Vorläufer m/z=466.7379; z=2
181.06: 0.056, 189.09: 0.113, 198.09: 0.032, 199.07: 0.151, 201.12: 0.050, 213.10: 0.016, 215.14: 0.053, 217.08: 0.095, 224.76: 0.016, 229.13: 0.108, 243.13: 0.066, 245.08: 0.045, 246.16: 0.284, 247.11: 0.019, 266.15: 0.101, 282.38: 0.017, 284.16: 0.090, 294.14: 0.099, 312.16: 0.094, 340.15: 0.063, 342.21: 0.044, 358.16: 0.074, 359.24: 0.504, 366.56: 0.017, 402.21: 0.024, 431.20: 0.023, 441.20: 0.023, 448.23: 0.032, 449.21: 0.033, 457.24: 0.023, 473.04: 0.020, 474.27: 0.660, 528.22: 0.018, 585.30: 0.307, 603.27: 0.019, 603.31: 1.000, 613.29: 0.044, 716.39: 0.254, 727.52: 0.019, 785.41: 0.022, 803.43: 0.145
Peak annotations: a2 (189.09) | b2-H2O (199.07) | SI internal (201.12) | IE-CO internal (215.14) | b2 (217.08) | y2-NH3 (229.13) | IE internal (243.13) | ED internal (245.08) | y2 (246.16) | b3-H2O (312.16) | IED-H2O internal (340.15) | y3-NH3 (342.21) | IED internal (358.16) | y3 (359.24) | b4-H2O (441.20) | y4-NH3 (457.24) | y4 (474.27) | y5-H2O (585.30) | y5 (603.31) | y6 (716.39) | y7-H2O (785.41) | y7 (803.43)
First choice: ESIEDIAR
Match probability: 99%
Lower-ranked matches: none
Molecular formula: C38H65N11O16; Error: +0.2 ppm; Matched intensity: 86%; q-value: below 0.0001; Order taken from the database: A7-R8

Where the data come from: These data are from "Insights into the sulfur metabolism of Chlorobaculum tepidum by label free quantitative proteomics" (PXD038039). The material is from Chlorobaculum tepidum TLS. The sample: material: whole cell lysate; time: 20 hours post incubation. The enzyme used for digestion was trypsin. Fragmentation used: HCD.